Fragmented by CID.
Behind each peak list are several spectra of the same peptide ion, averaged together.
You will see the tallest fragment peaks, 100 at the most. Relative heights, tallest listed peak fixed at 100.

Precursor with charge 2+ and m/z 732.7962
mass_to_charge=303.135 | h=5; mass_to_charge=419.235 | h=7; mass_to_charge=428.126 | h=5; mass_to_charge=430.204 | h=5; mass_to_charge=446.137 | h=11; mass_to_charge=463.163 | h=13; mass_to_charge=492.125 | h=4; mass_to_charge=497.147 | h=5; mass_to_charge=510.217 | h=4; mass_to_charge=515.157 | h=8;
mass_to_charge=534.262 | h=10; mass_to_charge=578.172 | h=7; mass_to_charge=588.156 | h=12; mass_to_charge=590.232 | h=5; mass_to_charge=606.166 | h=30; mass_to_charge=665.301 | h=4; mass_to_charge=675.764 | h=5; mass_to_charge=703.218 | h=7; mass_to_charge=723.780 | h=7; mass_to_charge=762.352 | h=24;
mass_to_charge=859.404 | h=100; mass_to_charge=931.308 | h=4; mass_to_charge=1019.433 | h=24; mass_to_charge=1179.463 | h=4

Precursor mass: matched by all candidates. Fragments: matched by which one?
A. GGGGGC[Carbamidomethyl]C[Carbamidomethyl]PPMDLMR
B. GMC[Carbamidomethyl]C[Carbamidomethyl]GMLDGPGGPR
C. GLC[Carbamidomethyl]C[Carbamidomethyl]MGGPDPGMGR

A, GGGGGC[Carbamidomethyl]C[Carbamidomethyl]PPMDLMR. Matches among the b and y ions: 15 for A, 0 for B and 0 for C.

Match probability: 0.99
Peak assignments: 419.235 (y3); 428.126 (b6-H2O); 430.204 (y7(2+)); 446.137 (b6); 510.217 (y8(2+)); 534.262 (y4); 578.172 (a7); 588.156 (b7-H2O); 590.232 (y9(2+)); 606.166 (b7); 665.301 (y5); 675.764 (y12(2+)); 703.218 (b8); 723.780 (p-H2O(2+)); 762.352 (y6); 859.404 (y7); 931.308 (b10); 1019.433 (y8); 1179.463 (y9)